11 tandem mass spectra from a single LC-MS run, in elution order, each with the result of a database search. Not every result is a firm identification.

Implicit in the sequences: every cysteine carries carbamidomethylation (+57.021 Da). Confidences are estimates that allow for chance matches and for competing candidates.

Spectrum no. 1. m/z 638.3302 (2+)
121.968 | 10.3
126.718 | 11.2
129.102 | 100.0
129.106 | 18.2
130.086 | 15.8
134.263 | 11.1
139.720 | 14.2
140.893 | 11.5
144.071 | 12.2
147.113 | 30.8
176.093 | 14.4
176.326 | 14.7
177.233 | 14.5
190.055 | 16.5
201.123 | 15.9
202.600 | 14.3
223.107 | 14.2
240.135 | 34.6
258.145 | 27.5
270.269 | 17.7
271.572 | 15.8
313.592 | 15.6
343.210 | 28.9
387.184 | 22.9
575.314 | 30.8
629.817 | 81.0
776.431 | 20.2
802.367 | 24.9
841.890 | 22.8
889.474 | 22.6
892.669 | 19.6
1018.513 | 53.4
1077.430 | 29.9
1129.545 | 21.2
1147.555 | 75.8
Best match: KEENSINNSLK
ID confidence: secure, 99%
Could also be: none in contention
Interpreted peaks:
121.968 | 10.3 "n/a"
126.718 | 11.2 "n/a"
129.102 | 100.0 "y1-H2O"
129.106 | 18.2 "n/a"
130.086 | 15.8 "y1-NH3"
134.263 | 11.1 "n/a"
139.720 | 14.2 "n/a"
140.893 | 11.5 "n/a"
144.071 | 12.2 "n/a"
147.113 | 30.8 "y1"
176.093 | 14.4 "n/a"
176.326 | 14.7 "n/a"
177.233 | 14.5 "n/a"
190.055 | 16.5 "n/a"
201.123 | 15.9 "int. SI"
202.600 | 14.3 "n/a"
223.107 | 14.2 "n/a"
240.135 | 34.6 "b2-H2O"
258.145 | 27.5 "b2"
270.269 | 17.7 "n/a"
271.572 | 15.8 "n/a"
313.592 | 15.6 "n/a"
343.210 | 28.9 "n/a"
387.184 | 22.9 "b3"
575.314 | 30.8 "y5"
629.817 | 81.0 "p-NH3^2"
776.431 | 20.2 "n/a"
802.367 | 24.9 "n/a"
841.890 | 22.8 "n/a"
889.474 | 22.6 "y8"
892.669 | 19.6 "n/a"
1018.513 | 53.4 "y9"
1077.430 | 29.9 "n/a"
1129.545 | 21.2 "b10"
1147.555 | 75.8 "y10"

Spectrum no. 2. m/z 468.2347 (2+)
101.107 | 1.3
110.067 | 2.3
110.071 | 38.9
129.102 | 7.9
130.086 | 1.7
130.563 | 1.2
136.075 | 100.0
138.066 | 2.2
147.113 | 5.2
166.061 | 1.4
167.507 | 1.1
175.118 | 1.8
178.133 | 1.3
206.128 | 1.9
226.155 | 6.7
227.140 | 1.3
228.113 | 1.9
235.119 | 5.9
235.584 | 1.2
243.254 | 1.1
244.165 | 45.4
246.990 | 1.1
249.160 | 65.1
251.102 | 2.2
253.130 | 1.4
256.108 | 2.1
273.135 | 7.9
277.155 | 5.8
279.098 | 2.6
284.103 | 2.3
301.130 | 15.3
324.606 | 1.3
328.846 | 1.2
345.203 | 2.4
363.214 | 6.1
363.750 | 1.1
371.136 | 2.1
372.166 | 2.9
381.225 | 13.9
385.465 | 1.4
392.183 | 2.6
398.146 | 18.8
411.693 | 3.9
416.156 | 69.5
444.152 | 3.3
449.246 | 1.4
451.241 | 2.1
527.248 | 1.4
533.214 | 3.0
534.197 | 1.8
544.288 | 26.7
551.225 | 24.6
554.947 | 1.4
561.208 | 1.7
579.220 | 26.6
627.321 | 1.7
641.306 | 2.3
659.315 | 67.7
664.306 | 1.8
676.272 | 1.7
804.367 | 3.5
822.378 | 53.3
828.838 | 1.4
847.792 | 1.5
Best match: LYDYHPK
ID confidence: secure, 99%
Could also be: none in contention
Interpreted peaks:
101.107 | 1.3 "imm(K)"
110.067 | 2.3 "n/a"
110.071 | 38.9 "imm(H)"
129.102 | 7.9 "y1-H2O"
130.086 | 1.7 "y1-NH3"
130.563 | 1.2 "n/a"
136.075 | 100.0 "imm(Y)"
138.066 | 2.2 "n/a"
147.113 | 5.2 "y1"
166.061 | 1.4 "n/a"
167.507 | 1.1 "n/a"
175.118 | 1.8 "n/a"
178.133 | 1.3 "n/a"
206.128 | 1.9 "n/a"
226.155 | 6.7 "y2-H2O"
227.140 | 1.3 "y2-NH3"
228.113 | 1.9 "n/a"
235.119 | 5.9 "int. HP"
235.584 | 1.2 "n/a"
243.254 | 1.1 "n/a"
244.165 | 45.4 "y2"
246.990 | 1.1 "n/a"
249.160 | 65.1 "a2"
251.102 | 2.2 "int. YD-CO"
253.130 | 1.4 "n/a"
256.108 | 2.1 "n/a"
273.135 | 7.9 "int. YH-CO"
277.155 | 5.8 "b2"
279.098 | 2.6 "int. YD"
284.103 | 2.3 "n/a"
301.130 | 15.3 "int. YH"
324.606 | 1.3 "n/a"
328.846 | 1.2 "n/a"
345.203 | 2.4 "n/a"
363.214 | 6.1 "y3-H2O"
363.750 | 1.1 "n/a"
371.136 | 2.1 "n/a"
372.166 | 2.9 "n/a"
381.225 | 13.9 "y3"
385.465 | 1.4 "n/a"
392.183 | 2.6 "b3"
398.146 | 18.8 "n/a"
411.693 | 3.9 "y6^2"
416.156 | 69.5 "int. DYH"
444.152 | 3.3 "n/a"
449.246 | 1.4 "n/a"
451.241 | 2.1 "n/a"
527.248 | 1.4 "n/a"
533.214 | 3.0 "n/a"
534.197 | 1.8 "n/a"
544.288 | 26.7 "y4"
551.225 | 24.6 "n/a"
554.947 | 1.4 "n/a"
561.208 | 1.7 "n/a"
579.220 | 26.6 "int. YDYH"
627.321 | 1.7 "n/a"
641.306 | 2.3 "y5-H2O"
659.315 | 67.7 "y5"
664.306 | 1.8 "n/a"
676.272 | 1.7 "n/a"
804.367 | 3.5 "y6-H2O"
822.378 | 53.3 "y6"
828.838 | 1.4 "n/a"
847.792 | 1.5 "n/a"

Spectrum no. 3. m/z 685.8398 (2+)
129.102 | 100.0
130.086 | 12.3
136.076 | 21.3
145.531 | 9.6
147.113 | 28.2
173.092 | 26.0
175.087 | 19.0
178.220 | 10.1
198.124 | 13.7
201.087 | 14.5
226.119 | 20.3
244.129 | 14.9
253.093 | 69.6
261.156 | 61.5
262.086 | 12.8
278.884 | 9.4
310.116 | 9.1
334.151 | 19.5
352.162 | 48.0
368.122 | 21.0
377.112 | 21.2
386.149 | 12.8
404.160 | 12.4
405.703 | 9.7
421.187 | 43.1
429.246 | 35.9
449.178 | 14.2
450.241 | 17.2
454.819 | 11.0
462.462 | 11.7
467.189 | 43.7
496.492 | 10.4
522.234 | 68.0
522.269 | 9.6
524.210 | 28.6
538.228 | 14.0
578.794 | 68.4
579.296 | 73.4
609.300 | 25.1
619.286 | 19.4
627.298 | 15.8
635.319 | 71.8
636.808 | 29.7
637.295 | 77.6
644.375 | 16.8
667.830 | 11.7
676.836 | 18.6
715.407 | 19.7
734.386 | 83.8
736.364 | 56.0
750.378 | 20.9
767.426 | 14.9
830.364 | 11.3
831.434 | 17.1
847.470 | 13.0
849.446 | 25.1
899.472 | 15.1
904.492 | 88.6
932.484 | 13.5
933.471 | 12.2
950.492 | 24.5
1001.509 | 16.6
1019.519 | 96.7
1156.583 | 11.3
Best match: VDHDGIVLTCNK
ID confidence: secure, 99%
Could also be: none in contention
Interpreted peaks:
129.102 | 100.0 "y1-H2O"
130.086 | 12.3 "y1-NH3"
136.076 | 21.3 "n/a"
145.531 | 9.6 "n/a"
147.113 | 28.2 "y1"
173.092 | 26.0 "n/a"
175.087 | 19.0 "n/a"
178.220 | 10.1 "n/a"
198.124 | 13.7 "n/a"
201.087 | 14.5 "n/a"
226.119 | 20.3 "n/a"
244.129 | 14.9 "y2-NH3"
253.093 | 69.6 "int. DH"
261.156 | 61.5 "y2"
262.086 | 12.8 "int. TC"
278.884 | 9.4 "n/a"
310.116 | 9.1 "int. HDG"
334.151 | 19.5 "b3-H2O"
352.162 | 48.0 "b3"
368.122 | 21.0 "int. DHD"
377.112 | 21.2 "n/a"
386.149 | 12.8 "n/a"
404.160 | 12.4 "y3-NH3"
405.703 | 9.7 "n/a"
421.187 | 43.1 "y3"
429.246 | 35.9 "n/a"
449.178 | 14.2 "b4-H2O"
450.241 | 17.2 "n/a"
454.819 | 11.0 "n/a"
462.462 | 11.7 "n/a"
467.189 | 43.7 "b4"
496.492 | 10.4 "n/a"
522.234 | 68.0 "y4"
522.269 | 9.6 "n/a"
524.210 | 28.6 "b5"
538.228 | 14.0 "n/a"
578.794 | 68.4 "y10^2"
579.296 | 73.4 "y10^2+i"
609.300 | 25.1 "a6"
619.286 | 19.4 "b6-H2O"
627.298 | 15.8 "y11-H2O^2"
635.319 | 71.8 "y5"
636.808 | 29.7 "n/a"
637.295 | 77.6 "b6"
644.375 | 16.8 "n/a"
667.830 | 11.7 "n/a"
676.836 | 18.6 "p-H2O^2"
715.407 | 19.7 "n/a"
734.386 | 83.8 "y6"
736.364 | 56.0 "b7"
750.378 | 20.9 "n/a"
767.426 | 14.9 "n/a"
830.364 | 11.3 "n/a"
831.434 | 17.1 "b8-H2O"
847.470 | 13.0 "y7"
849.446 | 25.1 "b8"
899.472 | 15.1 "n/a"
904.492 | 88.6 "y8"
932.484 | 13.5 "b9-H2O"
933.471 | 12.2 "n/a"
950.492 | 24.5 "b9"
1001.509 | 16.6 "y9-H2O"
1019.519 | 96.7 "y9"
1156.583 | 11.3 "y10"

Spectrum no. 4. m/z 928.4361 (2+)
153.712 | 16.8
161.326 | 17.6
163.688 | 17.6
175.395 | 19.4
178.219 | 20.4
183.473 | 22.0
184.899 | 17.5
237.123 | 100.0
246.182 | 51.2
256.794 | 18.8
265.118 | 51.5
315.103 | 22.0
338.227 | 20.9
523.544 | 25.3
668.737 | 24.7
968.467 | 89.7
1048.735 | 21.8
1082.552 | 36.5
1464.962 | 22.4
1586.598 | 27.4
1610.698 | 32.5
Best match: TYMQNHLGGYTQTDVK
ID confidence: uncertain, 60%
Could also be: none in contention
Interpreted peaks:
153.712 | 16.8 "n/a"
161.326 | 17.6 "n/a"
163.688 | 17.6 "n/a"
175.395 | 19.4 "n/a"
178.219 | 20.4 "n/a"
183.473 | 22.0 "n/a"
184.899 | 17.5 "n/a"
237.123 | 100.0 "a2"
246.182 | 51.2 "y2"
256.794 | 18.8 "n/a"
265.118 | 51.5 "b2"
315.103 | 22.0 "n/a"
338.227 | 20.9 "n/a"
523.544 | 25.3 "n/a"
668.737 | 24.7 "n/a"
968.467 | 89.7 "y9"
1048.735 | 21.8 "n/a"
1082.552 | 36.5 "n/a"
1464.962 | 22.4 "n/a"
1586.598 | 27.4 "n/a"
1610.698 | 32.5 "b14"

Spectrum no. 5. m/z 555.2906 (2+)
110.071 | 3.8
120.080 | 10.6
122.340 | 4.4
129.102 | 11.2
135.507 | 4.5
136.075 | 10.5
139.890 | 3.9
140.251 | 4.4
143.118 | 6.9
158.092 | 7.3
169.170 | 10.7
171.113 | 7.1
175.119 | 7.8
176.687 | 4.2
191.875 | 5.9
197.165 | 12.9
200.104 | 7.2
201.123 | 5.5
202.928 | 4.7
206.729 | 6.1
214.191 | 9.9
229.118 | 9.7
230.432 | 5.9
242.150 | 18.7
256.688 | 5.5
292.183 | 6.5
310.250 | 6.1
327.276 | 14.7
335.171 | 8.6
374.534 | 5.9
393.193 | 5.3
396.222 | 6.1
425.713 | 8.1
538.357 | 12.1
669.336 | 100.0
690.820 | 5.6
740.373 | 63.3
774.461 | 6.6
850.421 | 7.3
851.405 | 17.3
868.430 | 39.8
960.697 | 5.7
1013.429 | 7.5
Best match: AGIQAPYYAR
ID confidence: probable, 90%
Could also be: none in contention
Interpreted peaks:
110.071 | 3.8 "n/a"
120.080 | 10.6 "n/a"
122.340 | 4.4 "n/a"
129.102 | 11.2 "n/a"
135.507 | 4.5 "n/a"
136.075 | 10.5 "imm(Y)"
139.890 | 3.9 "n/a"
140.251 | 4.4 "n/a"
143.118 | 6.9 "int. GI-CO"
158.092 | 7.3 "y1-NH3"
169.170 | 10.7 "n/a"
171.113 | 7.1 "int. GI"
175.119 | 7.8 "y1"
176.687 | 4.2 "n/a"
191.875 | 5.9 "n/a"
197.165 | 12.9 "n/a"
200.104 | 7.2 "int. QA"
201.123 | 5.5 "n/a"
202.928 | 4.7 "n/a"
206.729 | 6.1 "n/a"
214.191 | 9.9 "n/a"
229.118 | 9.7 "n/a"
230.432 | 5.9 "n/a"
242.150 | 18.7 "b3"
256.688 | 5.5 "n/a"
292.183 | 6.5 "n/a"
310.250 | 6.1 "n/a"
327.276 | 14.7 "n/a"
335.171 | 8.6 "y5^2"
374.534 | 5.9 "n/a"
393.193 | 5.3 "n/a"
396.222 | 6.1 "n/a"
425.713 | 8.1 "n/a"
538.357 | 12.1 "n/a"
669.336 | 100.0 "y5"
690.820 | 5.6 "n/a"
740.373 | 63.3 "y6"
774.461 | 6.6 "n/a"
850.421 | 7.3 "n/a"
851.405 | 17.3 "y7-NH3"
868.430 | 39.8 "y7"
960.697 | 5.7 "n/a"
1013.429 | 7.5 "n/a"

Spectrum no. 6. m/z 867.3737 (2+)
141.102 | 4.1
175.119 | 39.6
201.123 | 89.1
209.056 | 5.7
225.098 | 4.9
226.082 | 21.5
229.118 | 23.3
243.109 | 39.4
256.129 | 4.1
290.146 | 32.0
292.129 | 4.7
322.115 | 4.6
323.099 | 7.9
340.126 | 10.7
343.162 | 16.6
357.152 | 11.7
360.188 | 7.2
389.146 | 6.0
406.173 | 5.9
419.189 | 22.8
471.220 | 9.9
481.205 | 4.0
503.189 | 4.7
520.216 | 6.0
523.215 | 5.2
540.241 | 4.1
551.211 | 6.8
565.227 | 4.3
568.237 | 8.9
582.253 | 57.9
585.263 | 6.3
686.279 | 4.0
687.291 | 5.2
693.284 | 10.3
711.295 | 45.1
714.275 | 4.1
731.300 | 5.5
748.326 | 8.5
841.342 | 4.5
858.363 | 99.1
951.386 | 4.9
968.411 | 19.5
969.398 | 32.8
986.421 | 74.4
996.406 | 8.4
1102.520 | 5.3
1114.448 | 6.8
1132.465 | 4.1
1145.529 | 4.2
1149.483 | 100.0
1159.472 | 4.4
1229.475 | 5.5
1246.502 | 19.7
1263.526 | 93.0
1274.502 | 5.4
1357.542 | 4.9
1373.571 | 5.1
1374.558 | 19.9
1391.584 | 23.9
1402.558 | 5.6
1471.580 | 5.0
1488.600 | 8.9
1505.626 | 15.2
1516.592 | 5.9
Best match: DINQNYQFEYEDR
ID confidence: secure, 99%
Could also be: none in contention
Interpreted peaks:
141.102 | 4.1 "n/a"
175.119 | 39.6 "y1"
201.123 | 89.1 "a2"
209.056 | 5.7 "n/a"
225.098 | 4.9 "n/a"
226.082 | 21.5 "n/a"
229.118 | 23.3 "b2"
243.109 | 39.4 "int. NQ"
256.129 | 4.1 "n/a"
290.146 | 32.0 "y2"
292.129 | 4.7 "int. YQ"
322.115 | 4.6 "n/a"
323.099 | 7.9 "n/a"
340.126 | 10.7 "n/a"
343.162 | 16.6 "b3"
357.152 | 11.7 "int. NQN"
360.188 | 7.2 "n/a"
389.146 | 6.0 "n/a"
406.173 | 5.9 "int. QNY"
419.189 | 22.8 "y3"
471.220 | 9.9 "b4"
481.205 | 4.0 "n/a"
503.189 | 4.7 "n/a"
520.216 | 6.0 "int. NQNY"
523.215 | 5.2 "n/a"
540.241 | 4.1 "n/a"
551.211 | 6.8 "n/a"
565.227 | 4.3 "y4-NH3"
568.237 | 8.9 "b5-NH3"
582.253 | 57.9 "y4"
585.263 | 6.3 "b5"
686.279 | 4.0 "n/a"
687.291 | 5.2 "y10-H2O^2"
693.284 | 10.3 "y5-H2O"
711.295 | 45.1 "y5"
714.275 | 4.1 "n/a"
731.300 | 5.5 "b6-NH3"
748.326 | 8.5 "b6"
841.342 | 4.5 "y6-NH3"
858.363 | 99.1 "y6"
951.386 | 4.9 "n/a"
968.411 | 19.5 "y7-H2O"
969.398 | 32.8 "y7-NH3"
986.421 | 74.4 "y7"
996.406 | 8.4 "n/a"
1102.520 | 5.3 "n/a"
1114.448 | 6.8 "n/a"
1132.465 | 4.1 "y8-NH3"
1145.529 | 4.2 "n/a"
1149.483 | 100.0 "y8"
1159.472 | 4.4 "n/a"
1229.475 | 5.5 "n/a"
1246.502 | 19.7 "y9-NH3"
1263.526 | 93.0 "y9"
1274.502 | 5.4 "n/a"
1357.542 | 4.9 "n/a"
1373.571 | 5.1 "y10-H2O"
1374.558 | 19.9 "y10-NH3"
1391.584 | 23.9 "y10"
1402.558 | 5.6 "n/a"
1471.580 | 5.0 "n/a"
1488.600 | 8.9 "y11-NH3"
1505.626 | 15.2 "y11"
1516.592 | 5.9 "n/a"

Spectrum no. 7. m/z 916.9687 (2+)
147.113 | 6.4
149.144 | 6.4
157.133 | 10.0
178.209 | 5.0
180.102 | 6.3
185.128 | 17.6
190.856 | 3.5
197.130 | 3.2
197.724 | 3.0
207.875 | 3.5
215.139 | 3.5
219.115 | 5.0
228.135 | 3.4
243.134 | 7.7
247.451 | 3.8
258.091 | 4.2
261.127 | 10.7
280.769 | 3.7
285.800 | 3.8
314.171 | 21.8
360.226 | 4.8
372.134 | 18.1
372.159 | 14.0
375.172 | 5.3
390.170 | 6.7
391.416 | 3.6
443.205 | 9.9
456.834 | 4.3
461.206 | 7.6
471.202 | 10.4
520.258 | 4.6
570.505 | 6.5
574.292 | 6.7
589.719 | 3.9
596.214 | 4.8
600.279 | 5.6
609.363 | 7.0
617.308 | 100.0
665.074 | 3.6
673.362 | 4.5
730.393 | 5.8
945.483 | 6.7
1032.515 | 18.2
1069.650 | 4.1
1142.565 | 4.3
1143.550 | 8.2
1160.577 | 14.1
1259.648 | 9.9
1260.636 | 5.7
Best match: ALELM(+15.99)VQSNTLPCNVK
ID confidence: secure, 98%
Could also be: none in contention
Interpreted peaks:
147.113 | 6.4 "y1"
149.144 | 6.4 "n/a"
157.133 | 10.0 "a2"
178.209 | 5.0 "n/a"
180.102 | 6.3 "n/a"
185.128 | 17.6 "b2"
190.856 | 3.5 "n/a"
197.130 | 3.2 "int. TL-H2O"
197.724 | 3.0 "n/a"
207.875 | 3.5 "n/a"
215.139 | 3.5 "int. TL"
219.115 | 5.0 "n/a"
228.135 | 3.4 "int. VQ"
243.134 | 7.7 "int. LE"
247.451 | 3.8 "n/a"
258.091 | 4.2 "int. PC"
261.127 | 10.7 "int. LM(+15.99)"
280.769 | 3.7 "n/a"
285.800 | 3.8 "n/a"
314.171 | 21.8 "b3"
360.226 | 4.8 "y3"
372.134 | 18.1 "int. PCN"
372.159 | 14.0 "int. ELM(+15.99)-H2O"
375.172 | 5.3 "int. M(+15.99)VQ"
390.170 | 6.7 "int. ELM(+15.99)"
391.416 | 3.6 "n/a"
443.205 | 9.9 "n/a"
456.834 | 4.3 "n/a"
461.206 | 7.6 "n/a"
471.202 | 10.4 "int. PCNV"
520.258 | 4.6 "y4"
570.505 | 6.5 "n/a"
574.292 | 6.7 "b5"
589.719 | 3.9 "n/a"
596.214 | 4.8 "n/a"
600.279 | 5.6 "y5-NH3"
609.363 | 7.0 "b6-CH4SO"
617.308 | 100.0 "y5"
665.074 | 3.6 "n/a"
673.362 | 4.5 "b6"
730.393 | 5.8 "y6"
945.483 | 6.7 "y8"
1032.515 | 18.2 "y9"
1069.650 | 4.1 "n/a"
1142.565 | 4.3 "y10-H2O"
1143.550 | 8.2 "y10-NH3"
1160.577 | 14.1 "y10"
1259.648 | 9.9 "y11"
1260.636 | 5.7 "n/a"

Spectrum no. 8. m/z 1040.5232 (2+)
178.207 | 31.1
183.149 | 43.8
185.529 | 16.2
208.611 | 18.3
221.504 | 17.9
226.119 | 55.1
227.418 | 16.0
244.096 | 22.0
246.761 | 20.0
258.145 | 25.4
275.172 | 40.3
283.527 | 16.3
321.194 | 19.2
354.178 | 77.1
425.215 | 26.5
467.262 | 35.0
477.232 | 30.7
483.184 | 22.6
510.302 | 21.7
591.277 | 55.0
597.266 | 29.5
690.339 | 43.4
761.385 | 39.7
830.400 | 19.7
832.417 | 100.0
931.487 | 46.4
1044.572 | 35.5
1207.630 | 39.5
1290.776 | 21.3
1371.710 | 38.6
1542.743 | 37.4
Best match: LPQQAGDYYLVAAVNSDQK
ID confidence: secure, 99%
Could also be: none in contention
Interpreted peaks:
178.207 | 31.1 "n/a"
183.149 | 43.8 "a2"
185.529 | 16.2 "n/a"
208.611 | 18.3 "n/a"
221.504 | 17.9 "n/a"
226.119 | 55.1 "int. PQ"
227.418 | 16.0 "n/a"
244.096 | 22.0 "n/a"
246.761 | 20.0 "n/a"
258.145 | 25.4 "y2-NH3"
275.172 | 40.3 "y2"
283.527 | 16.3 "n/a"
321.194 | 19.2 "b3-H2O"
354.178 | 77.1 "int. PQQ"
425.215 | 26.5 "int. PQQA"
467.262 | 35.0 "b4"
477.232 | 30.7 "y4"
483.184 | 22.6 "n/a"
510.302 | 21.7 "n/a"
591.277 | 55.0 "y5"
597.266 | 29.5 "int. PQQAGD"
690.339 | 43.4 "y6"
761.385 | 39.7 "y7"
830.400 | 19.7 "n/a"
832.417 | 100.0 "y8"
931.487 | 46.4 "y9"
1044.572 | 35.5 "y10"
1207.630 | 39.5 "y11"
1290.776 | 21.3 "n/a"
1371.710 | 38.6 "n/a"
1542.743 | 37.4 "y14"

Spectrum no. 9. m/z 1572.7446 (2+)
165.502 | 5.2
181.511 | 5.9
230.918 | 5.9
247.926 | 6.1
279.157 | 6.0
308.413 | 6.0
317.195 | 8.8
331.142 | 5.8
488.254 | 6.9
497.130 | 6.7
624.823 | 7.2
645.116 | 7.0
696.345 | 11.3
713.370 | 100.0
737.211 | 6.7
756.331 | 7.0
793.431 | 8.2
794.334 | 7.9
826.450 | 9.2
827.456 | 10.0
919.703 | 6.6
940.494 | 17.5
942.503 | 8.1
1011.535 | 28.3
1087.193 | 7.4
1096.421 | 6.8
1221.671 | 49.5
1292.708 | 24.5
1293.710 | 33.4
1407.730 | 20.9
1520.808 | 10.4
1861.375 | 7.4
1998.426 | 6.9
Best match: FGNSNSAYSFNGAGSYIDAPIANIPQGNAAR
ID confidence: probable, 90%
Could also be: none in contention
Interpreted peaks:
165.502 | 5.2 "n/a"
181.511 | 5.9 "n/a"
230.918 | 5.9 "n/a"
247.926 | 6.1 "n/a"
279.157 | 6.0 "n/a"
308.413 | 6.0 "n/a"
317.195 | 8.8 "y3"
331.142 | 5.8 "n/a"
488.254 | 6.9 "y5"
497.130 | 6.7 "n/a"
624.823 | 7.2 "n/a"
645.116 | 7.0 "n/a"
696.345 | 11.3 "y7-NH3"
713.370 | 100.0 "y7"
737.211 | 6.7 "n/a"
756.331 | 7.0 "n/a"
793.431 | 8.2 "n/a"
794.334 | 7.9 "n/a"
826.450 | 9.2 "y8"
827.456 | 10.0 "n/a"
919.703 | 6.6 "n/a"
940.494 | 17.5 "y9"
942.503 | 8.1 "n/a"
1011.535 | 28.3 "y10"
1087.193 | 7.4 "n/a"
1096.421 | 6.8 "n/a"
1221.671 | 49.5 "y12"
1292.708 | 24.5 "y13"
1293.710 | 33.4 "y13+i"
1407.730 | 20.9 "y14"
1520.808 | 10.4 "y15"
1861.375 | 7.4 "n/a"
1998.426 | 6.9 "n/a"

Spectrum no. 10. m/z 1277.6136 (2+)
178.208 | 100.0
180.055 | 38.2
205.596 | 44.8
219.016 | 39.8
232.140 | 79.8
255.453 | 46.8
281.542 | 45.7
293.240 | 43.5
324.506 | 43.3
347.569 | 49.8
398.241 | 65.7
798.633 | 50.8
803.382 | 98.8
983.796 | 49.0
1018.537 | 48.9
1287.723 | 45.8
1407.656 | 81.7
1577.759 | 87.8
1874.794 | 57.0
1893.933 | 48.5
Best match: GLIDASQEYGLDQVYVHAFTDGR
ID confidence: uncertain, 60%
Could also be: none in contention
Interpreted peaks:
178.208 | 100.0 "n/a"
180.055 | 38.2 "n/a"
205.596 | 44.8 "n/a"
219.016 | 39.8 "n/a"
232.140 | 79.8 "y2"
255.453 | 46.8 "n/a"
281.542 | 45.7 "n/a"
293.240 | 43.5 "n/a"
324.506 | 43.3 "n/a"
347.569 | 49.8 "n/a"
398.241 | 65.7 "n/a"
798.633 | 50.8 "n/a"
803.382 | 98.8 "y7"
983.796 | 49.0 "n/a"
1018.537 | 48.9 "n/a"
1287.723 | 45.8 "n/a"
1407.656 | 81.7 "y12"
1577.759 | 87.8 "y14"
1874.794 | 57.0 "n/a"
1893.933 | 48.5 "n/a"

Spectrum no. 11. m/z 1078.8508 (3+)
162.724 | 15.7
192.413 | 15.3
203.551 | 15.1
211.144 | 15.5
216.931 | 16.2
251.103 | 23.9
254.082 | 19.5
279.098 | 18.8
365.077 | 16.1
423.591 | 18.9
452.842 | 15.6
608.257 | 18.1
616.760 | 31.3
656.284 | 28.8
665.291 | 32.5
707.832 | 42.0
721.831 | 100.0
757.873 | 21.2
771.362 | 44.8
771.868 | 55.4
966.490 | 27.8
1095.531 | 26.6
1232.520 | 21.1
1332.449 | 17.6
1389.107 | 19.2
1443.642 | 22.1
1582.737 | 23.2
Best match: DYIDTHREDSPLVIADDAIEIDNSYLNK
ID confidence: probable, 90%
Could also be: none in contention
Interpreted peaks:
162.724 | 15.7 "n/a"
192.413 | 15.3 "n/a"
203.551 | 15.1 "n/a"
211.144 | 15.5 "int. PL"
216.931 | 16.2 "n/a"
251.103 | 23.9 "a2"
254.082 | 19.5 "n/a"
279.098 | 18.8 "b2"
365.077 | 16.1 "n/a"
423.591 | 18.9 "n/a"
452.842 | 15.6 "n/a"
608.257 | 18.1 "b5"
616.760 | 31.3 "b10^2"
656.284 | 28.8 "b11-H2O^2"
665.291 | 32.5 "b11^2"
707.832 | 42.0 "n/a"
721.831 | 100.0 "b12^2"
757.873 | 21.2 "n/a"
771.362 | 44.8 "b13^2"
771.868 | 55.4 "b13^2+i"
966.490 | 27.8 "y8"
1095.531 | 26.6 "y9"
1232.520 | 21.1 "b10"
1332.449 | 17.6 "n/a"
1389.107 | 19.2 "n/a"
1443.642 | 22.1 "n/a"
1582.737 | 23.2 "n/a"

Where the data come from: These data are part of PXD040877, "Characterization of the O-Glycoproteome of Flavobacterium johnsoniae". Organism(s): Flavobacterium johnsoniae UW101. Recorded for this sample: strain: UW101; extract: SDS-PAGE gel bands, trypsin digest. The digest was prepared with trypsin. Run on Orbitrap Fusion Lumos.